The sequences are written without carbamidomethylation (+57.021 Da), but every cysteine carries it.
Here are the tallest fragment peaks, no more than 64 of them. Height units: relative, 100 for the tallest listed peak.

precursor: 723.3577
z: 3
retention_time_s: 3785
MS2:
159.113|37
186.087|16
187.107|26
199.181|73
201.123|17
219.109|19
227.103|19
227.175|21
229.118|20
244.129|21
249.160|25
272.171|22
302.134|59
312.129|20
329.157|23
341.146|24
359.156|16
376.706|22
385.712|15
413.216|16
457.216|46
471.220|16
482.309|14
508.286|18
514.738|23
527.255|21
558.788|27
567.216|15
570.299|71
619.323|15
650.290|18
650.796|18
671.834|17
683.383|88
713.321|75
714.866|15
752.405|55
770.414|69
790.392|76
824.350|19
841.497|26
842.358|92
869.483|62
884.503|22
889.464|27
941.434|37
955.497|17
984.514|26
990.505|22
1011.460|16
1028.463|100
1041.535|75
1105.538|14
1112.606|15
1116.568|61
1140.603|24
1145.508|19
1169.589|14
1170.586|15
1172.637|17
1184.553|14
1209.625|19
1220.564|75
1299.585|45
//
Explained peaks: int SV-CO (159.11) | int SV (187.11) | int LL-CO (199.18) | int LS (201.12) | int LL (227.18) | int VE (229.12) | int GVS (244.13) | int SVN[+0.9840] (302.13) | b3-NH3+ (312.13) | b3+ (329.16) | int SVN[+0.9840]G (359.16) | b7-H2O++ (376.71) | b7++ (385.71) | y3+ (413.22) | b4+ (457.22) | y8++ (471.22) | y9++ (514.74) | y4+ (527.26) | b5+ (570.30) | y12++ (650.29) | y12++ M+1 (650.80) | b6+ (683.38) | y6+ (713.32) | b7-H2O+ (752.41) | b7+ (770.41) | y7-H2O+ (824.35) | y7+ (842.36) | b8+ (869.48) | y8+ (941.43) | b9+ (984.51) | y9+ (1028.46) | b10+ (1041.54) | a11+ (1112.61) | b11+ (1140.60) | y11+ (1184.55) | b12-H2O+ (1209.63) | y12+ (1299.59)
Proposed peptide: RGDQLLSVN[+0.9840]GVSVEGENHEK (confident, 99%)
Elemental formula: C89H146N28O35
Theoretical neutral mass: 2167.0505 Da
Error: +0.3 ppm
Bond coverage: 14 of 19
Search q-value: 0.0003
Protein match: Protein lin-7 homolog (NEMVEDRAFT_v1g198917, A7RLN6)
Protein positions: 135-154
Organism: Nematostella vectensis
Precursor neutral mass: 2167.051 Da
Residues whose order the peaks leave open: R1-D3, G15-E16, H18-K20

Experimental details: Sample from Nematostella vectensis. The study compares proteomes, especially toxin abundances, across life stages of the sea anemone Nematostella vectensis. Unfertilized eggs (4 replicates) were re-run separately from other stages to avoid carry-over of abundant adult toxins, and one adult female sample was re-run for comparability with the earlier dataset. The sample was digested using trypsin. Spectra were acquired by HCD fragmentation; the instrument was Q Exactive.